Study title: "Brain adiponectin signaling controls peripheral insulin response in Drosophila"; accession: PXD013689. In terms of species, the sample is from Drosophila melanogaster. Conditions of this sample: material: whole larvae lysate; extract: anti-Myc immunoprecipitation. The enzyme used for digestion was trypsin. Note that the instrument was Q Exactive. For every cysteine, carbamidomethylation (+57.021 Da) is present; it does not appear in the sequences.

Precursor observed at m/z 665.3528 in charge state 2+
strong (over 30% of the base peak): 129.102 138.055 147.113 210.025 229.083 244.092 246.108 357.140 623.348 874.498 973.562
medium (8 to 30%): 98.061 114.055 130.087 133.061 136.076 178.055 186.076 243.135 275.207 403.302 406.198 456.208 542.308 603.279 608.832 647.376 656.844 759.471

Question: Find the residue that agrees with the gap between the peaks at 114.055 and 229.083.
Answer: The gap equals 115.028 and corresponds to aspartate (D), which has a residue mass of 115.027.

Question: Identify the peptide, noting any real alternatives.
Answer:
* [Acetyl]-ADQVDENLKKK 99%

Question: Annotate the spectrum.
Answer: 114.055 b1, 129.102 y1-H2O, 130.087 y1-NH3, 147.113 y1, 229.083 b2, 244.092 internal DQ, 275.207 y2, 357.140 b3, 403.302 y3, 456.208 b4, 542.308 y9-H2O++, 608.832 y10++, 656.844 p-NH3++, 759.471 y6, 874.498 y7, 973.562 y8

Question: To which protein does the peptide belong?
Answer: 40S ribosomal protein S15 (RpS15, Q7JZW2), residues 2 to 12.

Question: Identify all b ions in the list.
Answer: b1, b2, b3 and b4.

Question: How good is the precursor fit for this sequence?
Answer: The m/z calculates to 665.3541, so the error is -1.9 ppm.

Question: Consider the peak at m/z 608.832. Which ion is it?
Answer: Peak at m/z 608.832, assigned y10++: the last 10 residues (DQVDENLKKK), charge 2+.